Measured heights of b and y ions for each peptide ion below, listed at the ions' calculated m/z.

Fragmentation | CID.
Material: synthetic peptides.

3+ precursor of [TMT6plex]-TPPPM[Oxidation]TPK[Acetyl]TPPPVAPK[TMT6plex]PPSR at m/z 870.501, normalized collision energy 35
331.218 70 b1
456.257 80 y4
491.306 20 y7(2+)
569.312 20 b8(2+)
589.366 80 y9(2+)
619.836 30 b9(2+)
637.893 100 y10(2+)
668.363 10 b10(2+)
686.419 999 y11(2+)
736.943 100 y12(2+)
769.412 40 b5
850.468 50 b14(2+)
910.567 100 y6
921.046 40 y15(2+)
981.604 40 y7
1043.090 40 y17(2+)
1077.624 60 b16(2+)
1091.616 20 y18(2+)
1137.618 30 b8
1140.143 370 y19(2+)
1174.676 50 b18(2+)
1177.725 60 y9
1238.665 220 b9
1274.778 100 y10
1371.831 230 y11
1472.879 20 y12

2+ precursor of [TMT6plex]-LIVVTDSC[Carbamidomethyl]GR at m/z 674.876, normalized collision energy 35
232.140 10 y2
343.254 320 b1
392.171 10 y3
456.338 320 b2
479.203 999 y4
555.407 290 b3
594.230 50 y5
654.475 270 b4
695.278 120 y6
755.523 70 b5
794.346 210 y7
870.550 779 b6
893.415 310 y8
957.582 40 b7
1006.499 370 y9
1117.612 20 b8
1174.634 40 b9

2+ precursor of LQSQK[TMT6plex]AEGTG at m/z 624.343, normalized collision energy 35
234.108 20 y3
242.150 98 b2
329.182 98 b3
363.151 20 y4
396.227 20 y6(2+)
434.188 39 y5
443.271 78 b6(2+)
457.241 118 b4
460.256 39 y7(2+)
503.772 255 y8(2+)
507.793 392 b7(2+)
536.303 313 b8(2+)
567.801 118 y9(2+)
586.827 999 b9(2+)
791.446 118 y6
814.498 118 b5
885.536 137 b6
919.505 20 y7
1006.537 255 y8
1014.578 59 b7

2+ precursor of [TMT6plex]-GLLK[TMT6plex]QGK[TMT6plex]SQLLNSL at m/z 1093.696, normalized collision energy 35
400.276 50 b2
513.360 50 b3
706.981 170 b7(2+)
750.497 120 b8(2+)
814.527 669 b9(2+)
837.519 80 y11(2+)
870.618 999 b4
894.061 60 y12(2+)
927.611 999 b11(2+)
950.603 70 y13(2+)
984.632 819 b12(2+)
998.676 250 b5
1028.148 689 b13(2+)
1055.698 70 b6
1131.693 50 y8
1188.715 190 y9
1316.774 140 y10
1412.956 90 b7
1499.988 30 b8
1628.046 30 b9
1674.031 80 y11
1741.130 10 b10
1787.115 20 y12
1900.200 20 y13

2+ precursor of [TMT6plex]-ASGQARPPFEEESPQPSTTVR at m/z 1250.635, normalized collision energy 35
388.239 20 b2
445.261 20 b3
476.283 20 y4
573.319 140 b4
644.357 110 b5
660.367 60 y6
788.426 10 y7
800.458 310 b6
808.399 50 b13(2+)
850.910 60 y15(2+)
885.479 230 y8
920.955 150 b15(2+)
928.961 70 y16(2+)
964.479 90 y17(2+)
969.481 20 b16(2+)
972.511 879 y9
1012.997 40 b17(2+)
1028.508 50 y18(2+)
1057.019 150 y19(2+)
1063.521 80 b18(2+)
1100.535 120 y20(2+)
1101.553 330 y10
1114.045 130 b19(2+)
1141.632 110 b9
1163.579 360 b20(2+)
1230.596 350 y11
1270.674 400 b10
1359.639 60 y12
1399.717 360 b11
1506.707 50 y13
1528.759 879 b12
1603.760 30 y14
1615.791 160 b13
1700.813 999 y15
1712.844 40 b14
1840.903 270 b15
1937.955 20 b16